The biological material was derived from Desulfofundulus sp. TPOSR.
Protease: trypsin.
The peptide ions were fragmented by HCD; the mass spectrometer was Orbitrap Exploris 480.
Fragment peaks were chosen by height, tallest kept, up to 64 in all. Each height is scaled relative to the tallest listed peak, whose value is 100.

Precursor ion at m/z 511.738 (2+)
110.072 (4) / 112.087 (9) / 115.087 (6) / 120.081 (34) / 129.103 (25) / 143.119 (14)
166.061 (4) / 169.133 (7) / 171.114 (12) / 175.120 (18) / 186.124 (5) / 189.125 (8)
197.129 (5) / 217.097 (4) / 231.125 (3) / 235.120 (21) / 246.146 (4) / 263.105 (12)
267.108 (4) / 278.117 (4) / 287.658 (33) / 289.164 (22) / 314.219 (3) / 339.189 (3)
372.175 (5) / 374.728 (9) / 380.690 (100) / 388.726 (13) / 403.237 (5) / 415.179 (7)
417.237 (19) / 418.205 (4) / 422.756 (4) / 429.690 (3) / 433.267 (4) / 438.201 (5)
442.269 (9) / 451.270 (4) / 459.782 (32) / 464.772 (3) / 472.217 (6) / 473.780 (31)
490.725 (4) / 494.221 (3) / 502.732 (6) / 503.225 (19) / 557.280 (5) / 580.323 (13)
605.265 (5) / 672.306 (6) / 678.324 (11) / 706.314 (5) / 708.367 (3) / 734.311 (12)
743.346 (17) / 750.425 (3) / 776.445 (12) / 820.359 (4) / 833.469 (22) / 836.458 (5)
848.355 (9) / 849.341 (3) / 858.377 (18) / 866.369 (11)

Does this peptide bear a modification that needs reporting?
No modifications to list.

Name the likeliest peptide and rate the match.
FDADRENR, very strong, 99%

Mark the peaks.
mz,ion
380.69,y6(2+)
120.08,imm. F
287.66,y4(2+)
289.16,y2
503.23,prec-NH3(2+)
175.12,y1
858.38,y7-NH3
743.35,y6-NH3
734.31,b6
263.11,b2
848.36,b7
112.09,imm. R-NH3
672.31,y5-NH3
502.73,prec-H2O(2+)
472.22,internal-ADRE
372.18,y6-NH3(2+)
438.20,y7(2+)
605.27,b5
706.31,a6
557.28,y4-NH3
418.21,y3
820.36,a7
429.69,y7-NH3(2+)

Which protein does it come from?
4Fe-4S dicluster domain-containing protein (SAMN02745219_00916, A0A1M6DHD7, Desulfofundulus thermosubterraneus), residues 185 to 192.

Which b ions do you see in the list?
b2, b5, b6 and b7.

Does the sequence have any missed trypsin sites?
Number missed: 1, directly after R5.

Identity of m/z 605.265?
The peak at m/z 605.265 is assigned to b5, which represents the first 5 residues (FDADR), charge 1+.